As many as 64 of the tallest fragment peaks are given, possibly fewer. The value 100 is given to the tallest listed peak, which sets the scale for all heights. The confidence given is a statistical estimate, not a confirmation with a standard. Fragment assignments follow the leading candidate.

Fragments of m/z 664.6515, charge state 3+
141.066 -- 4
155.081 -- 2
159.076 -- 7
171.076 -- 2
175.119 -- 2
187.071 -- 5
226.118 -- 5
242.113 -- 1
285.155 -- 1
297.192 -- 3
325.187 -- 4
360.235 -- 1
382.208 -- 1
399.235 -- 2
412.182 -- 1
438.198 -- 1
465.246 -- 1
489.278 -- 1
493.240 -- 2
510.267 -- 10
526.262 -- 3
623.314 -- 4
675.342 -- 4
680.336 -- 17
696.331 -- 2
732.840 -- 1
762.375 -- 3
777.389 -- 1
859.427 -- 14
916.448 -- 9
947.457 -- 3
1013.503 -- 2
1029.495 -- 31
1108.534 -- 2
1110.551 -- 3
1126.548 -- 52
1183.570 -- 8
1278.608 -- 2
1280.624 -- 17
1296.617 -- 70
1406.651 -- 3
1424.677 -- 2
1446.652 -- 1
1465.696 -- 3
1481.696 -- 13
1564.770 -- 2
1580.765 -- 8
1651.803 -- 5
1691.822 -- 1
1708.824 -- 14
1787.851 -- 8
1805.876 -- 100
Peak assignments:
175.119	y1+ +R
360.235	y3+ +GK
489.278	y4+ +E
675.342	y6+ +GE
762.375	y7+ +S
859.427	y8+ +P
916.448	y9+ +G
1029.495	y10+ +P(+15.99)
1126.548	y11+ +P
1183.570	y12+ +G
1296.617	y13+ +P(+15.99)
1424.677	y14+ +Q
1481.696	y15+ +G
1580.765	y16+ +V
1651.803	y17+ +A
1708.824	y18+ +G
1805.876	y19+ +P
187.071	b2+ +GE
412.182	b5+ +PGA
696.331	b8+ +VGQ
1108.534	y11-H2O+
1278.608	y13-H2O+
732.840	y15-NH3++
1787.851	y19-H2O+
493.240	b6-H2O+
159.076	a2+
155.081	internal-PG
171.076	internal-P(+15.99)G
226.118	internal-PGA
242.113	internal-QP(+15.99)
285.155	internal-VGQ
325.187	internal-PGAV
382.208	internal-PGAVG
438.198	internal-P(+15.99)GPP(+15.99)G
510.267	internal-PGAVGQ
Proposed peptide: GEPGAVGQP(+15.99)GPP(+15.99)GPSGEEGKR
Certainty: leaning

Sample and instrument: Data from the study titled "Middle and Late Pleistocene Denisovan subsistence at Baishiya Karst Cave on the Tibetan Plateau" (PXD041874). Sample conditions: material: bone; setting: modern reference specimen. Proteins were cut into peptides with trypsin. Data were collected on Orbitrap Exploris 480.